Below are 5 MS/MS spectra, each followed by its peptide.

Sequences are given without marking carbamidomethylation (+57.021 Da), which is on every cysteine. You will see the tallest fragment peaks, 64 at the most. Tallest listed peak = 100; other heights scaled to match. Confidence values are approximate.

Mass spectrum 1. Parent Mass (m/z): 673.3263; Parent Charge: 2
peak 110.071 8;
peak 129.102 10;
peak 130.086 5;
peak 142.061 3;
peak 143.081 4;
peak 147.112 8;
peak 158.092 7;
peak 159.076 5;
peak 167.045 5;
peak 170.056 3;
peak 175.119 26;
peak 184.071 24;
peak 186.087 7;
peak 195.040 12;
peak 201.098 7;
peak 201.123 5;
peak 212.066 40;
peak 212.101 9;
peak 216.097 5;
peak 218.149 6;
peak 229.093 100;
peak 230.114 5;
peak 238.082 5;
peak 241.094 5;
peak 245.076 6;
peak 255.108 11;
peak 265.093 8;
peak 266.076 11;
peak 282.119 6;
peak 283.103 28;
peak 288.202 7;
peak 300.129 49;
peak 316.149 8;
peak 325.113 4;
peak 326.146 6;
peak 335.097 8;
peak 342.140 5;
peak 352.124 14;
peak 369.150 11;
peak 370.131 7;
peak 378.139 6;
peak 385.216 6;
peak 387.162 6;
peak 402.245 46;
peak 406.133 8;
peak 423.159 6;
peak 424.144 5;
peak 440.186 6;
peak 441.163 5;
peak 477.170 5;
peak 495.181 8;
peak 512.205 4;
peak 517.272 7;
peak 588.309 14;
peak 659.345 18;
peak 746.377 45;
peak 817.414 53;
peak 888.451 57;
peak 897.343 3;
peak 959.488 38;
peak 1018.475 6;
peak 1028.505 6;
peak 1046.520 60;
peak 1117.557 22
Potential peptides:
- NNASAAASAADNLR - 0.99
Annotated peaks:
peak 110.071 8 <?>;
peak 129.102 10 <?>;
peak 130.086 5 <?>;
peak 142.061 3 <?>;
peak 143.081 4 <AA internal>;
peak 147.112 8 <?>;
peak 158.092 7 <y1-NH3>;
peak 159.076 5 <AS internal>;
peak 167.045 5 <?>;
peak 170.056 3 <?>;
peak 175.119 26 <y1>;
peak 184.071 24 <?>;
peak 186.087 7 <NA internal>;
peak 195.040 12 <?>;
peak 201.098 7 <a2>;
peak 201.123 5 <?>;
peak 212.066 40 <b2-NH3>;
peak 212.101 9 <ASA-H2O internal>;
peak 216.097 5 <?>;
peak 218.149 6 <?>;
peak 229.093 100 <b2>;
peak 230.114 5 <ASA internal>;
peak 238.082 5 <?>;
peak 241.094 5 <?>;
peak 245.076 6 <?>;
peak 255.108 11 <?>;
peak 265.093 8 <?>;
peak 266.076 11 <?>;
peak 282.119 6 <b3-H2O>;
peak 283.103 28 <b3-NH3>;
peak 288.202 7 <y2>;
peak 300.129 49 <b3>;
peak 316.149 8 <?>;
peak 325.113 4 <?>;
peak 326.146 6 <?>;
peak 335.097 8 <?>;
peak 342.140 5 <?>;
peak 352.124 14 <?>;
peak 369.150 11 <b4-H2O>;
peak 370.131 7 <b4-NH3>;
peak 378.139 6 <?>;
peak 385.216 6 <y3-NH3>;
peak 387.162 6 <b4>;
peak 402.245 46 <y3>;
peak 406.133 8 <?>;
peak 423.159 6 <?>;
peak 424.144 5 <?>;
peak 440.186 6 <b5-H2O>;
peak 441.163 5 <?>;
peak 477.170 5 <?>;
peak 495.181 8 <?>;
peak 512.205 4 <b6-NH3>;
peak 517.272 7 <y4>;
peak 588.309 14 <y5>;
peak 659.345 18 <y6>;
peak 746.377 45 <y7>;
peak 817.414 53 <y8>;
peak 888.451 57 <y9>;
peak 897.343 3 <?>;
peak 959.488 38 <y10>;
peak 1018.475 6 <?>;
peak 1028.505 6 <y11-H2O>;
peak 1046.520 60 <y11>;
peak 1117.557 22 <y12>

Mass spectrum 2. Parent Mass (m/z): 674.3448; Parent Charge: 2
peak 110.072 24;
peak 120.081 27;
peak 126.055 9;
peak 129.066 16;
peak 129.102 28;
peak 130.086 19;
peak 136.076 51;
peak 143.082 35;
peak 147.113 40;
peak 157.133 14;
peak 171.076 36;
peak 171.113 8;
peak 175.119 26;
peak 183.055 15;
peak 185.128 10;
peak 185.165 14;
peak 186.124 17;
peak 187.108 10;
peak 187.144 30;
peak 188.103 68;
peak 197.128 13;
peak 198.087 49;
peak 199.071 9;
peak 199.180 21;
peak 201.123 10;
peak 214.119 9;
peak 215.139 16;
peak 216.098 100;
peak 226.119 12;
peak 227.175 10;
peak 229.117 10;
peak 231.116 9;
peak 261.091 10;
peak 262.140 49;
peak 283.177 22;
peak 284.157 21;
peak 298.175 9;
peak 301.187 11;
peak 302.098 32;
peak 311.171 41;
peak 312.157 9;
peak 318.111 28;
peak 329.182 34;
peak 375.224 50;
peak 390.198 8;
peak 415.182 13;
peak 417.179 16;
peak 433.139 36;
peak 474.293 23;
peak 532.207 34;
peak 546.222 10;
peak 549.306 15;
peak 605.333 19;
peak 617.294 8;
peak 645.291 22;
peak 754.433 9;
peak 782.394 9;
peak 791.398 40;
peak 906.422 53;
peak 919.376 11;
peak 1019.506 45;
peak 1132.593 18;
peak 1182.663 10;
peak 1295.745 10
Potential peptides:
- NTLLDGEMVIDK - 0.99
Annotated peaks:
peak 110.072 24 <?>;
peak 120.081 27 <?>;
peak 126.055 9 <?>;
peak 129.066 16 <?>;
peak 129.102 28 <y1-H2O>;
peak 130.086 19 <y1-NH3>;
peak 136.076 51 <?>;
peak 143.082 35 <?>;
peak 147.113 40 <y1>;
peak 157.133 14 <?>;
peak 171.076 36 <?>;
peak 171.113 8 <?>;
peak 175.119 26 <?>;
peak 183.055 15 <?>;
peak 185.128 10 <?>;
peak 185.165 14 <?>;
peak 186.124 17 <?>;
peak 187.108 10 <?>;
peak 187.144 30 <TL-CO internal>;
peak 188.103 68 <a2>;
peak 197.128 13 <TL-H2O internal>;
peak 198.087 49 <b2-H2O>;
peak 199.071 9 <b2-NH3>;
peak 199.180 21 <LL-CO internal>;
peak 201.123 10 <LD-CO internal>;
peak 214.119 9 <?>;
peak 215.139 16 <TL internal>;
peak 216.098 100 <b2>;
peak 226.119 12 <?>;
peak 227.175 10 <LL internal>;
peak 229.117 10 <LD internal>;
peak 231.116 9 <MV internal>;
peak 261.091 10 <EM internal>;
peak 262.140 49 <y2>;
peak 283.177 22 <?>;
peak 284.157 21 <?>;
peak 298.175 9 <?>;
peak 301.187 11 <a3>;
peak 302.098 32 <DGE internal>;
peak 311.171 41 <b3-H2O>;
peak 312.157 9 <b3-NH3>;
peak 318.111 28 <GEM internal>;
peak 329.182 34 <b3>;
peak 375.224 50 <y3>;
peak 390.198 8 <?>;
peak 415.182 13 <LDGE internal>;
peak 417.179 16 <GEMV internal>;
peak 433.139 36 <DGEM internal>;
peak 474.293 23 <y4>;
peak 532.207 34 <?>;
peak 546.222 10 <?>;
peak 549.306 15 <?>;
peak 605.333 19 <y5>;
peak 617.294 8 <?>;
peak 645.291 22 <?>;
peak 754.433 9 <?>;
peak 782.394 9 <?>;
peak 791.398 40 <y7>;
peak 906.422 53 <y8>;
peak 919.376 11 <?>;
peak 1019.506 45 <y9>;
peak 1132.593 18 <y10>;
peak 1182.663 10 <?>;
peak 1295.745 10 <?>

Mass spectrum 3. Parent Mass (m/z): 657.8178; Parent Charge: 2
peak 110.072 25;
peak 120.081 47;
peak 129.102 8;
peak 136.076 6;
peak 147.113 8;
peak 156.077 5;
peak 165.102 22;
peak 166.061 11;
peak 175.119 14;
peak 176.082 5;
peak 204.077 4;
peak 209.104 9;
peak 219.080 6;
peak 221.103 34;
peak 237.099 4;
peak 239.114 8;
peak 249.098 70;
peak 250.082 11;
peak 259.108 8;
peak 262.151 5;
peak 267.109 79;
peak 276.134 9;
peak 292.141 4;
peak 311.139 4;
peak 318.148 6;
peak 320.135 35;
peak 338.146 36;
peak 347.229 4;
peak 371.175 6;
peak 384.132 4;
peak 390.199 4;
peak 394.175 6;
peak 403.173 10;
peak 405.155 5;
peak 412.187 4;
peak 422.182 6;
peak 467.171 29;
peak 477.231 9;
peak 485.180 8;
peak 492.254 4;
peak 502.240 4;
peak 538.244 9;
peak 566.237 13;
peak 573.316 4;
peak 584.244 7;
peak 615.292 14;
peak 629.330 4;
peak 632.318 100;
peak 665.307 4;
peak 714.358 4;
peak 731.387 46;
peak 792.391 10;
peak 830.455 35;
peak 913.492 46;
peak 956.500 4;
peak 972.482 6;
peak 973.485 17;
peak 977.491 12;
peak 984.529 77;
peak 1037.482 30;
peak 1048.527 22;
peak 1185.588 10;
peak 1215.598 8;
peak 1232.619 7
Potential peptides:
- EHAM(ox)VVPLCSR - 0.99
Annotated peaks:
peak 110.072 25 <imm H>;
peak 120.081 47 <?>;
peak 129.102 8 <?>;
peak 136.076 6 <?>;
peak 147.113 8 <?>;
peak 156.077 5 <?>;
peak 165.102 22 <?>;
peak 166.061 11 <?>;
peak 175.119 14 <y1>;
peak 176.082 5 <?>;
peak 204.077 4 <?>;
peak 209.104 9 <HA internal>;
peak 219.080 6 <AM(ox) internal>;
peak 221.103 34 <?>;
peak 237.099 4 <?>;
peak 239.114 8 <a2>;
peak 249.098 70 <b2-H2O>;
peak 250.082 11 <?>;
peak 259.108 8 <?>;
peak 262.151 5 <y2>;
peak 267.109 79 <b2>;
peak 276.134 9 <?>;
peak 292.141 4 <?>;
peak 311.139 4 <?>;
peak 318.148 6 <AM(ox)V internal>;
peak 320.135 35 <b3-H2O>;
peak 338.146 36 <b3>;
peak 347.229 4 <?>;
peak 371.175 6 <PLC internal>;
peak 384.132 4 <?>;
peak 390.199 4 <?>;
peak 394.175 6 <?>;
peak 403.173 10 <?>;
peak 405.155 5 <y3-NH3>;
peak 412.187 4 <?>;
peak 422.182 6 <y3>;
peak 467.171 29 <b4-H2O>;
peak 477.231 9 <?>;
peak 485.180 8 <b4>;
peak 492.254 4 <?>;
peak 502.240 4 <?>;
peak 538.244 9 <?>;
peak 566.237 13 <b5-H2O>;
peak 573.316 4 <?>;
peak 584.244 7 <b5>;
peak 615.292 14 <y5-NH3>;
peak 629.330 4 <?>;
peak 632.318 100 <y5>;
peak 665.307 4 <b6-H2O>;
peak 714.358 4 <y6-NH3>;
peak 731.387 46 <y6>;
peak 792.391 10 <?>;
peak 830.455 35 <y7>;
peak 913.492 46 <y8-CH4SO>;
peak 956.500 4 <?>;
peak 972.482 6 <?>;
peak 973.485 17 <?>;
peak 977.491 12 <y8>;
peak 984.529 77 <y9-CH4SO>;
peak 1037.482 30 <?>;
peak 1048.527 22 <y9>;
peak 1185.588 10 <y10>;
peak 1215.598 8 <?>;
peak 1232.619 7 <?>

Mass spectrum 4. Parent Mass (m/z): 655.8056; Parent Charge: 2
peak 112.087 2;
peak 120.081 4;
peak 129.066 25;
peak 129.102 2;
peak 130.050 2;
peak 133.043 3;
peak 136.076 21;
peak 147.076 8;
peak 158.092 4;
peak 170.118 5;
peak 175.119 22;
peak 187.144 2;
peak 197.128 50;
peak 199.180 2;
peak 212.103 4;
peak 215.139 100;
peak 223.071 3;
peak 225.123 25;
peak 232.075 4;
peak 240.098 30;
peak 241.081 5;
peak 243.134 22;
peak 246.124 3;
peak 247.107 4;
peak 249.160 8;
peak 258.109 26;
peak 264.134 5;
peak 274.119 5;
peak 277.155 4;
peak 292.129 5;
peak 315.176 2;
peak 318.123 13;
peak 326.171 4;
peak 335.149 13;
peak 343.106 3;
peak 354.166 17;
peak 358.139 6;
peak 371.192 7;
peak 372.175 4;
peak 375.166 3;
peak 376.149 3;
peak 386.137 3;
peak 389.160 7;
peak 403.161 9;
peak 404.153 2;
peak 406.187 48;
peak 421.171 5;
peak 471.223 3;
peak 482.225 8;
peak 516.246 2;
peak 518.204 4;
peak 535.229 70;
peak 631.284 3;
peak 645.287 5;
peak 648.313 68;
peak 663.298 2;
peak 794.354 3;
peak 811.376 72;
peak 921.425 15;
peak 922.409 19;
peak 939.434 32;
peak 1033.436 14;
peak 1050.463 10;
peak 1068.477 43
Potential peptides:
- EIEQYIEACR - 0.99
Annotated peaks:
peak 112.087 2 <imm R-NH3>;
peak 120.081 4 <?>;
peak 129.066 25 <?>;
peak 129.102 2 <?>;
peak 130.050 2 <?>;
peak 133.043 3 <imm C(cam)>;
peak 136.076 21 <imm Y>;
peak 147.076 8 <?>;
peak 158.092 4 <y1-NH3>;
peak 170.118 5 <?>;
peak 175.119 22 <y1>;
peak 187.144 2 <?>;
peak 197.128 50 <?>;
peak 199.180 2 <?>;
peak 212.103 4 <?>;
peak 215.139 100 <a2>;
peak 223.071 3 <?>;
peak 225.123 25 <b2-H2O>;
peak 232.075 4 <AC internal>;
peak 240.098 30 <EQ-H2O internal>;
peak 241.081 5 <?>;
peak 243.134 22 <b2>;
peak 246.124 3 <?>;
peak 247.107 4 <?>;
peak 249.160 8 <YI-CO internal>;
peak 258.109 26 <EQ internal>;
peak 264.134 5 <QY-CO internal>;
peak 274.119 5 <?>;
peak 277.155 4 <YI internal>;
peak 292.129 5 <QY internal>;
peak 315.176 2 <?>;
peak 318.123 13 <y2-NH3>;
peak 326.171 4 <?>;
peak 335.149 13 <y2>;
peak 343.106 3 <?>;
peak 354.166 17 <b3-H2O>;
peak 358.139 6 <?>;
peak 371.192 7 <IEQ internal>;
peak 372.175 4 <b3>;
peak 375.166 3 <?>;
peak 376.149 3 <?>;
peak 386.137 3 <?>;
peak 389.160 7 <y3-NH3>;
peak 403.161 9 <EQY-H2O internal>;
peak 404.153 2 <?>;
peak 406.187 48 <y3>;
peak 421.171 5 <EQY internal>;
peak 471.223 3 <?>;
peak 482.225 8 <b4-H2O>;
peak 516.246 2 <?>;
peak 518.204 4 <y4-NH3>;
peak 535.229 70 <y4>;
peak 631.284 3 <y5-NH3>;
peak 645.287 5 <b5-H2O>;
peak 648.313 68 <y5>;
peak 663.298 2 <b5>;
peak 794.354 3 <y6-NH3>;
peak 811.376 72 <y6>;
peak 921.425 15 <y7-H2O>;
peak 922.409 19 <y7-NH3>;
peak 939.434 32 <y7>;
peak 1033.436 14 <?>;
peak 1050.463 10 <y8-H2O>;
peak 1068.477 43 <y8>

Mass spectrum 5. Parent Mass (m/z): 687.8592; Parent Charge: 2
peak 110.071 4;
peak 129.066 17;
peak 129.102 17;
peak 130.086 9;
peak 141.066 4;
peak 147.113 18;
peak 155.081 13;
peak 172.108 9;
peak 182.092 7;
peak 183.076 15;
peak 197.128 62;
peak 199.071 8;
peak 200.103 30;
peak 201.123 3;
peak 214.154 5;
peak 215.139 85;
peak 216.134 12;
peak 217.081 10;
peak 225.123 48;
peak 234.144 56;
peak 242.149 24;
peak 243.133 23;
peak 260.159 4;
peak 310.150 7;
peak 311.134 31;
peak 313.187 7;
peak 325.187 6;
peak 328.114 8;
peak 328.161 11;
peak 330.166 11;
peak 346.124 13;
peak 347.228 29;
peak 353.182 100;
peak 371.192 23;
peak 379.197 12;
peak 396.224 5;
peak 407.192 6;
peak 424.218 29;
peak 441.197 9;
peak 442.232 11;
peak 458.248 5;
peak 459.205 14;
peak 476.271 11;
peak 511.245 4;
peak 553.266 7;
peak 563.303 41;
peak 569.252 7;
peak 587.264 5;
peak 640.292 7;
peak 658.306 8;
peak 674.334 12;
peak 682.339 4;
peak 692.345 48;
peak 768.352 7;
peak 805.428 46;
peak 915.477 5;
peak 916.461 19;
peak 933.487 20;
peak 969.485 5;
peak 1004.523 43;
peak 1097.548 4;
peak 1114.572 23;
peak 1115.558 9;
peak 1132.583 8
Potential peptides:
- ELQAQIESEISK - 0.99
Annotated peaks:
peak 110.071 4 <?>;
peak 129.066 17 <?>;
peak 129.102 17 <y1-H2O>;
peak 130.086 9 <y1-NH3>;
peak 141.066 4 <?>;
peak 147.113 18 <y1>;
peak 155.081 13 <?>;
peak 172.108 9 <QA-CO internal>;
peak 182.092 7 <?>;
peak 183.076 15 <?>;
peak 197.128 62 <?>;
peak 199.071 8 <ES-H2O internal>;
peak 200.103 30 <QA internal>;
peak 201.123 3 <IS internal>;
peak 214.154 5 <LQ-CO internal>;
peak 215.139 85 <a2>;
peak 216.134 12 <y2-H2O>;
peak 217.081 10 <ES internal>;
peak 225.123 48 <b2-H2O>;
peak 234.144 56 <y2>;
peak 242.149 24 <LQ internal>;
peak 243.133 23 <b2>;
peak 260.159 4 <?>;
peak 310.150 7 <?>;
peak 311.134 31 <?>;
peak 313.187 7 <LQA internal>;
peak 325.187 6 <?>;
peak 328.114 8 <ESE-H2O internal>;
peak 328.161 11 <QAQ internal>;
peak 330.166 11 <IES internal>;
peak 346.124 13 <ESE internal>;
peak 347.228 29 <y3>;
peak 353.182 100 <b3-H2O>;
peak 371.192 23 <b3>;
peak 379.197 12 <?>;
peak 396.224 5 <?>;
peak 407.192 6 <?>;
peak 424.218 29 <b4-H2O>;
peak 441.197 9 <?>;
peak 442.232 11 <b4>;
peak 458.248 5 <?>;
peak 459.205 14 <IESE internal>;
peak 476.271 11 <y4>;
peak 511.245 4 <?>;
peak 553.266 7 <b5-NH3>;
peak 563.303 41 <y5>;
peak 569.252 7 <?>;
peak 587.264 5 <?>;
peak 640.292 7 <?>;
peak 658.306 8 <?>;
peak 674.334 12 <y6-H2O>;
peak 682.339 4 <?>;
peak 692.345 48 <y6>;
peak 768.352 7 <?>;
peak 805.428 46 <y7>;
peak 915.477 5 <y8-H2O>;
peak 916.461 19 <y8-NH3>;
peak 933.487 20 <y8>;
peak 969.485 5 <?>;
peak 1004.523 43 <y9>;
peak 1097.548 4 <?>;
peak 1114.572 23 <y10-H2O>;
peak 1115.558 9 <y10-NH3>;
peak 1132.583 8 <y10>

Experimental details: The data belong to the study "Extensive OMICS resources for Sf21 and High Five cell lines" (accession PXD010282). Species in the dataset: Spodoptera frugiperda and Trichoplusia ni. The proteins underwent trypsin digestion. Multiply charged fragments may be listed at their singly charged m/z, since the data were charge-deconvoluted.